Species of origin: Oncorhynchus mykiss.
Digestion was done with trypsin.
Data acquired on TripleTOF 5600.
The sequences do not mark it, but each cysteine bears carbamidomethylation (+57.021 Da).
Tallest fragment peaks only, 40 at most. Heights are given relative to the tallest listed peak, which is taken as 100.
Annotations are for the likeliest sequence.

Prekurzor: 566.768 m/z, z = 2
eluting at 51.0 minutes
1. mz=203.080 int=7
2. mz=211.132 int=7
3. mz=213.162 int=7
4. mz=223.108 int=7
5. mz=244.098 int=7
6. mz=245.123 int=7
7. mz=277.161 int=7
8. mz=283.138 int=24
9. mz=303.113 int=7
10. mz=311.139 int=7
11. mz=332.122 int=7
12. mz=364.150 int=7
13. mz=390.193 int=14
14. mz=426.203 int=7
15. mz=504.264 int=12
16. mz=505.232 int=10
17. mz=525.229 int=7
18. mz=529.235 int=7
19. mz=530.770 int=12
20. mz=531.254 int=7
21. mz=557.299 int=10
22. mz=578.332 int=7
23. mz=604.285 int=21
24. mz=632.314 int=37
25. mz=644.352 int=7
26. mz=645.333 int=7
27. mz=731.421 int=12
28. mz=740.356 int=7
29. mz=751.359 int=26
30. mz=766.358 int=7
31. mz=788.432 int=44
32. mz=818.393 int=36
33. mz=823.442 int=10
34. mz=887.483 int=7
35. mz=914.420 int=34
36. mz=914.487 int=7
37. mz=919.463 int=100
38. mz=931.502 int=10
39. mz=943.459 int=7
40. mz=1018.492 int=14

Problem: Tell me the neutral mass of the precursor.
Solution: Evaluating 2 × (m/z − 1.00728) gives 1131.521 Da.

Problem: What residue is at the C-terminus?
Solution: K = lysine.

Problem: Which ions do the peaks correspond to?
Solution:
y3 +QDK	390.193
y4 +D	505.232
y5 +V	604.285
y6 +F	751.359
y7 +Y	914.420
y8(2+) +F	531.254
b4	529.235
int YFVD	525.229

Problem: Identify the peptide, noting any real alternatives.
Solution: AFYFVDQDK
Certainty: almost certain, 99%